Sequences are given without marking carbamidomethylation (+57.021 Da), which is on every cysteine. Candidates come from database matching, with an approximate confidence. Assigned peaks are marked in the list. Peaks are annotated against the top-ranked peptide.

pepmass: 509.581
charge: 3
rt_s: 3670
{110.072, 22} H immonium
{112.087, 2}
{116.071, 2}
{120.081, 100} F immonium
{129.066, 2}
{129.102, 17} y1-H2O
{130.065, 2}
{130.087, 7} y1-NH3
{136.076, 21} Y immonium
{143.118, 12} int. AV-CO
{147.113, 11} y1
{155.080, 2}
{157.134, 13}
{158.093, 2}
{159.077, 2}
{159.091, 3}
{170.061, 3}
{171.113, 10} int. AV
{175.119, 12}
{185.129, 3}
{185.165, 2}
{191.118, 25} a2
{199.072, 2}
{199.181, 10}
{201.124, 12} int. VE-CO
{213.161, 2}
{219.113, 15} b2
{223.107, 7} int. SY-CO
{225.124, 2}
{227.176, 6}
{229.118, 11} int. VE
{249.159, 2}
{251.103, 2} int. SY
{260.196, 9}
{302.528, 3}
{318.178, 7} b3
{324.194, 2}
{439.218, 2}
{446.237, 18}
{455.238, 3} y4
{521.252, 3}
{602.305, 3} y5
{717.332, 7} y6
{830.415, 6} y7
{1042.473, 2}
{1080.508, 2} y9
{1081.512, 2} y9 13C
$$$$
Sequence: FAVESYLDFHGNK
Conf.: almost certain, 99%
Mods: none
Formula: C71H99N17O21
Theoretical neutral mass: 1525.7201 Da
Backbone bonds with an ion: 8 of 12
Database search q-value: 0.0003
Measured neutral mass: 1525.721 Da
Residues the ladder does not order: F1-A2, S5-Y6, H10-N12

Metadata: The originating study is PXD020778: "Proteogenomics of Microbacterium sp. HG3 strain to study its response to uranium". The sample originates from Microbacterium sp. Sample conditions: strain: HG3. Digest: trypsin. Acquired on Q Exactive HF.